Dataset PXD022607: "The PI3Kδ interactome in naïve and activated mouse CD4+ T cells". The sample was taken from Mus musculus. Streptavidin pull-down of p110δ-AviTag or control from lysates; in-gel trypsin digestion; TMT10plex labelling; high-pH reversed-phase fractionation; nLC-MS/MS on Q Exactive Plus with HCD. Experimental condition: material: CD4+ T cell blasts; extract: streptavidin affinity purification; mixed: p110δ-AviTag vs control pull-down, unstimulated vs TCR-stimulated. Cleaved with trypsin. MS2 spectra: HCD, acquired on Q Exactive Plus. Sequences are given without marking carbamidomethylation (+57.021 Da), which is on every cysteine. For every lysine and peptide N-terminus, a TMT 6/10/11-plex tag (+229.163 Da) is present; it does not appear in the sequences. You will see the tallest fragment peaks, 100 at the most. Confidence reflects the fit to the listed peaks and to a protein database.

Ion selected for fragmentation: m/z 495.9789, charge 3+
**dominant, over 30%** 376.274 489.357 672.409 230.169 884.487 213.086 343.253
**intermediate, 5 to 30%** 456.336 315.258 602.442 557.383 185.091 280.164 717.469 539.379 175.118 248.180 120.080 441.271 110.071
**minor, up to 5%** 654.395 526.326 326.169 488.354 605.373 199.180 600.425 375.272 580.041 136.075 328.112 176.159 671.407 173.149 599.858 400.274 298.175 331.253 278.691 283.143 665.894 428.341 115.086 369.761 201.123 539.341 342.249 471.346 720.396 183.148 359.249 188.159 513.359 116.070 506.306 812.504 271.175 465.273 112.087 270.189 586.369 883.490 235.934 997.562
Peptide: IITDPDILK (0.99)
Calculated monoisotopic mass: 1484.9220 Da
Matched intensity: 83%
Cleavages seen: 8 of 8
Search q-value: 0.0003
From protein: Diacylglycerol kinase alpha (Dgka, O88673)
Protein positions: 630-638
Annotation:
185.091 int(DP-CO)
213.086 int(DP)
230.169 cleaved tag
315.258 a1+
326.169 int(PDI)
328.112 int(DPD)
343.253 b1+
359.249 y1-NH3+
376.274 y1+
428.341 a2+
456.336 b2+
465.273 y6++
471.346 y2-H2O+
489.357 y2+
557.383 b3+
602.442 y3+
654.395 b4-H2O+
672.409 b4+
717.469 y4+
884.487 b6+
997.562 b7+